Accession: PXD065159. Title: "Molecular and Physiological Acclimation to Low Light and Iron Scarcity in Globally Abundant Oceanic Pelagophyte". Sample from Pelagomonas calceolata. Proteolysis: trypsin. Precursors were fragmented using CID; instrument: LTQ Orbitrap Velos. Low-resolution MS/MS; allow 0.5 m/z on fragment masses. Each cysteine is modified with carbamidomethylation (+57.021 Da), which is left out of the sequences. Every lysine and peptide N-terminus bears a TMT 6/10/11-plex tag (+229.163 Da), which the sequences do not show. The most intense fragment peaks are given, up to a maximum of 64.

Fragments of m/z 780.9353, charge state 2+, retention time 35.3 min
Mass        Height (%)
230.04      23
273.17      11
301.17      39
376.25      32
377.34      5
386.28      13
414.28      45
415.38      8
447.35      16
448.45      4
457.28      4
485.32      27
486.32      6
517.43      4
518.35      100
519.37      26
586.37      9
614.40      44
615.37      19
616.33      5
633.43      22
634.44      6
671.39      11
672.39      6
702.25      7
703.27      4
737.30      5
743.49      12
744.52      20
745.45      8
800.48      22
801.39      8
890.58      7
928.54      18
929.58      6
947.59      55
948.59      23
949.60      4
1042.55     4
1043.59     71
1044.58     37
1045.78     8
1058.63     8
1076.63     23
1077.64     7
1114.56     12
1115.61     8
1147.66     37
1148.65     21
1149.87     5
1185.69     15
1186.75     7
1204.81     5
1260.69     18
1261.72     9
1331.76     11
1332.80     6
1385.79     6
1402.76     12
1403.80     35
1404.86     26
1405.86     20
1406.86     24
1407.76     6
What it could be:
* AIAEGEQDAAK | very strong, 99%
Modifications: only the fixed ones
Formula: C61[13C]8H115N15[15N]2O23
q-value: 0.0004
Measured neutral mass: 1559.856 Da
Order taken from the database: none
Interpreted peaks:
a1: 273.17
b1: 301.17
y1: 376.25
y1 iso1: 377.34
a2: 386.28
b2: 414.28
b2 iso1: 415.38
y2: 447.35
y2 iso1: 448.45
a3: 457.28
b3: 485.32
b3 iso1: 486.32
y3: 518.35
y3 iso1: 519.37
a4: 586.37
b4: 614.40
y4: 633.43
y4 iso1: 634.44
b5: 671.39
b5 iso1: 672.39
y5-H2O: 743.49
y5-NH3: 744.52
y5-NH3 iso1: 745.45
b6: 800.48
b6 iso1: 801.39
y6: 890.58
b7: 928.54
y7: 947.59
y7 iso1: 948.59
b8: 1043.59
b8 iso1: 1044.58
y8-H2O: 1058.63
y8: 1076.63
y8 iso1: 1077.64
b9: 1114.56
b9 iso1: 1115.61
y9: 1147.66
y9 iso1: 1148.65
b10: 1185.69
b10 iso1: 1186.75
y10: 1260.69
y10 iso1: 1261.72